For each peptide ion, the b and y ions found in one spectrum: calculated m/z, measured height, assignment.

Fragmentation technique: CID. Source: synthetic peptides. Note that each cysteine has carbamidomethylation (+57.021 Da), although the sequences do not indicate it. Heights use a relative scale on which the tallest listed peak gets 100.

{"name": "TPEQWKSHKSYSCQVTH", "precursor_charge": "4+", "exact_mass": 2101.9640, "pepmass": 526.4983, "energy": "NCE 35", "mz_values": [156.077, 178.600, 199.108, 242.629, 257.124, 322.645, 328.150, 332.163, 356.193, 366.161, 374.861, 385.695, 403.872, 416.193, 429.211, 445.203, 447.692, 456.209, 458.226, 484.251, 487.237, 487.902, 491.208, 540.581, 549.928, 555.256, 561.788, 583.267, 592.614, 605.304, 616.290, 623.785, 642.288, 644.282, 649.972, 667.301, 667.979, 686.836, 730.352, 731.314, 731.349, 770.383, 810.367, 824.388, 874.396, 888.418, 894.377, 923.931, 952.939, 974.455, 981.409, 994.474, 1109.504, 1122.569, 1246.563, 1333.595], "intensity_values": [12, 1, 7, 2, 10, 6, 3, 1, 20, 5, 5, 4, 2, 5, 3, 18, 5, 5, 9, 18, 7, 12, 6, 31, 12, 10, 6, 39, 11, 7, 37, 20, 8, 29, 36, 31, 100, 6, 8, 12, 12, 5, 8, 5, 12, 3, 5, 15, 1, 1, 9, 1, 1, 1, 1, 1], "ion": ["y1", "y3++", "b2", "y4++", "y2", "y5++", "b3", "b8+++", "y3", "y6++", "b9+++", "b6++", "b10+++", "y10+++", "b7++", "y11+++", "y7++", "b4", "b11+++", "y4", "b12+++", "y12+++", "y8++", "b13+++", "y13+++", "y9++", "b9++", "b14+++", "y14+++", "b10++", "b15+++", "y10++", "b5", "y5", "b16+++", "y11++", "y16+++", "b11++", "b12++", "y6", "y12++", "b6", "b13++", "y13++", "b14++", "y14++", "y7", "b15++", "y15++", "b16++", "y8", "b8", "y9", "b9", "y10", "y11"]}

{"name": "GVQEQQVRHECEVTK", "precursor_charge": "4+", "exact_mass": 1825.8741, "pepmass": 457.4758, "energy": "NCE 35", "mz_values": [147.113, 157.097, 174.118, 248.160, 285.156, 301.473, 347.229, 353.506, 383.176, 386.529, 397.867, 414.198, 429.215, 451.211, 451.705, 471.902, 476.271, 494.225, 527.248, 529.756, 531.776, 542.257, 560.930, 579.290, 590.625, 596.297, 643.320, 670.315, 676.312, 707.349, 740.833, 765.345, 769.384, 771.870, 835.899, 902.404], "intensity_values": [2, 77, 1, 1, 26, 1, 4, 2, 5, 4, 2, 100, 12, 27, 17, 37, 1, 3, 1, 8, 5, 3, 9, 1, 1, 2, 2, 1, 1, 4, 1, 1, 1, 1, 1, 1], "ion": ["y1", "b2", "y3++", "y2", "b3", "y7+++", "y3", "y8+++", "y6++", "y9+++", "b10+++", "b4", "y10+++", "b11+++", "y7++", "y11+++", "y4", "b12+++", "b13+++", "y8++", "b9++", "b5", "b14+++", "y9++", "y14+++", "b10++", "y10++", "b6", "b11++", "y11++", "b12++", "y6", "b7", "y12++", "y13++", "y7"]}

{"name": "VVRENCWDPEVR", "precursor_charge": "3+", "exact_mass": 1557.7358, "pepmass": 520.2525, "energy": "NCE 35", "mz_values": [175.119, 178.126, 199.144, 202.119, 250.645, 274.187, 299.669, 308.158, 355.245, 379.684, 401.198, 403.230, 472.724, 481.213, 484.288, 500.283, 530.237, 538.235, 598.331, 602.756, 615.310, 643.285, 680.807, 692.819, 730.341, 758.361, 801.389, 944.441, 961.420, 1059.468], "intensity_values": [5, 1, 6, 1, 27, 7, 2, 9, 9, 11, 8, 6, 39, 10, 28, 100, 35, 2, 7, 1, 53, 9, 30, 3, 5, 19, 16, 3, 1, 10], "ion": ["y1", "b3++", "b2", "y3++", "y4++", "y2", "b5++", "y5++", "b3", "b6++", "y6++", "y3", "b7++", "y7++", "b4", "y4", "b8++", "y8++", "b5", "y9++", "y5", "b10++", "y10++", "b11++", "y11++", "b6", "y6", "b7", "y7", "b8"]}

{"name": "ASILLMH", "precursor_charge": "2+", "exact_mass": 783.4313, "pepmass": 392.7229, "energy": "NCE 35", "mz_values": [156.077, 159.076, 257.146, 272.160, 287.117, 313.688, 357.204, 385.245, 400.201, 498.329, 513.285, 626.369, 629.369, 713.401], "intensity_values": [10, 18, 1, 15, 18, 56, 16, 27, 42, 9, 100, 66, 2, 5], "ion": ["y1", "b2", "y4++", "b3", "y2", "y5++", "y6++", "b4", "y3", "b5", "y4", "y5", "b6", "y6"]}

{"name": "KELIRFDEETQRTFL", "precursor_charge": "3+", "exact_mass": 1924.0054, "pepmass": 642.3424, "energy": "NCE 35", "mz_values": [186.118, 258.145, 279.170, 320.711, 332.692, 371.229, 380.218, 383.216, 451.758, 484.313, 512.259, 516.280, 536.319, 569.772, 580.801, 631.325, 643.307, 664.378, 695.354, 721.357, 765.425, 773.405, 777.899, 787.482, 823.928, 834.441, 894.468, 898.963, 902.509, 1023.511, 1031.552, 1138.537, 1160.595, 1261.642, 1285.606, 1389.701], "intensity_values": [1, 1, 1, 1, 1, 1, 1, 1, 5, 1, 2, 2, 2, 1, 2, 18, 1, 4, 1, 5, 7, 2, 13, 1, 2, 53, 3, 100, 1, 7, 1, 1, 1, 1, 1, 1], "ion": ["b3++", "b2", "y2", "b5++", "y5++", "b3", "y3", "y6++", "b7++", "b4", "y8++", "b8++", "y4", "y9++", "b9++", "b10++", "y10++", "y5", "b11++", "y11++", "y6", "b12++", "y12++", "b6", "b13++", "y13++", "y7", "y14++", "b7", "y8", "b8", "y9", "b9", "b10", "y10", "b11"]}

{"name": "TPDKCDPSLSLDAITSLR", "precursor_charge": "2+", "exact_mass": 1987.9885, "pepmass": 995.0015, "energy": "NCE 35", "mz_values": [288.203, 314.135, 375.235, 442.230, 476.283, 488.277, 551.248, 588.335, 589.367, 602.260, 607.790, 636.862, 660.404, 665.303, 694.375, 717.287, 757.364, 774.390, 775.431, 814.340, 838.438, 851.404, 888.515, 895.951, 901.372, 907.946, 975.547, 1014.456, 1088.631, 1101.488, 1175.663, 1214.572, 1272.716, 1329.599, 1387.743, 1400.636, 1513.720, 1547.773, 1614.768, 1675.868, 1701.800, 1790.895, 1814.884, 1887.948], "intensity_values": [1, 1, 1, 6, 5, 1, 1, 1, 2, 3, 1, 1, 21, 1, 1, 49, 1, 1, 6, 2, 33, 1, 7, 27, 2, 1, 14, 5, 3, 2, 4, 3, 100, 15, 14, 2, 4, 13, 2, 1, 1, 1, 2, 1], "ion": ["y2", "b3", "y3", "b4", "y4", "y9++", "b10++", "y11++", "y5", "b5", "b11++", "y12++", "y6", "b12++", "y13++", "b6", "b14++", "y14++", "y7", "b7", "y15++", "b16++", "y8", "y16++", "b8", "b17++", "y9", "b9", "y10", "b10", "y11", "b11", "y12", "b12", "y13", "b13", "b14", "y14", "b15", "y15", "b16", "y16", "b17", "y17"]}

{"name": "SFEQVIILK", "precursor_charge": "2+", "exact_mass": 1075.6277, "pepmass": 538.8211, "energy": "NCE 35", "mz_values": [235.108, 260.197, 293.220, 357.250, 364.150, 373.281, 421.771, 486.365, 492.209, 495.305, 585.433, 591.277, 704.361, 713.492, 817.445, 842.535, 930.529, 989.603], "intensity_values": [27, 16, 1, 1, 11, 38, 11, 30, 7, 8, 16, 17, 25, 32, 21, 100, 18, 1], "ion": ["b2", "y2", "y5++", "y6++", "b3", "y3", "y7++", "y4", "b4", "y8++", "y5", "b5", "b6", "y6", "b7", "y7", "b8", "y8"]}